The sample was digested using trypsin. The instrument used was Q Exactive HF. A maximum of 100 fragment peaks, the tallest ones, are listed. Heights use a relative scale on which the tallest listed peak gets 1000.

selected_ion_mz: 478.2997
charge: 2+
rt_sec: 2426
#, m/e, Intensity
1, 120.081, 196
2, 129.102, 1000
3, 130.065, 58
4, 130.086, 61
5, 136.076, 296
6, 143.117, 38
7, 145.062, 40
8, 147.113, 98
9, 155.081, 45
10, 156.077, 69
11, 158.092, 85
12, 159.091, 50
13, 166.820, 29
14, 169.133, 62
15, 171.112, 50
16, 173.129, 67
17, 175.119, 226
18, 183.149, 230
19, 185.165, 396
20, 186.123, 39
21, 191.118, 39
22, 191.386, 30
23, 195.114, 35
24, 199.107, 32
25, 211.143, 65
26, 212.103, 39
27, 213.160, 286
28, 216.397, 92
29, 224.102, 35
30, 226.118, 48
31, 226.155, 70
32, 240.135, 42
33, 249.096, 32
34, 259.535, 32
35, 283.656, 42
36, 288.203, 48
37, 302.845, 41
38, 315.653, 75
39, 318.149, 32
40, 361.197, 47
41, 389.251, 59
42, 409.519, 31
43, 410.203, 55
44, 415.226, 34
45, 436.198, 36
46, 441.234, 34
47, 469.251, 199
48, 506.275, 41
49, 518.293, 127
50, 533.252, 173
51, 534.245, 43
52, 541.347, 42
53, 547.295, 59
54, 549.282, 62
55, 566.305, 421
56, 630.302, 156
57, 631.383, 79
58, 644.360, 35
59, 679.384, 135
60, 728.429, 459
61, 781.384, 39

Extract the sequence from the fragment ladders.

The precursor has m/z 478.2997 and charge 2+, which gives a neutral mass of 954.585 Da.

Reading from the C-terminal end, the y series starts at water plus a proton (19.018):
y1 175.119: +156.101 = R
y2 288.203: +113.084 = L/I
y3 389.251: +101.048 = T
y4 518.293: +129.042 = E
y5 631.383: +113.090 = L/I
y6 728.429: +97.046 = P
MH+ exceeds the last y ion by 227.16, corresponding to a gap that could be K + V

So far the sequence reads [227.16]PLETLR, with masses in place of the unread parts. Leu and Ile weigh the same, so both are written L.

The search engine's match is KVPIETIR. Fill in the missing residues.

227.16 = KV (calculated 227.163)
The peptide's calculated mass is 954.586 Da.

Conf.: firm
Fragment ions: y1-NH3 (158.092); y1 (175.119); b2-NH3 (211.143); y2 (288.203); y3 (389.251); y4 (518.293); y5 (631.383); y6 (728.429)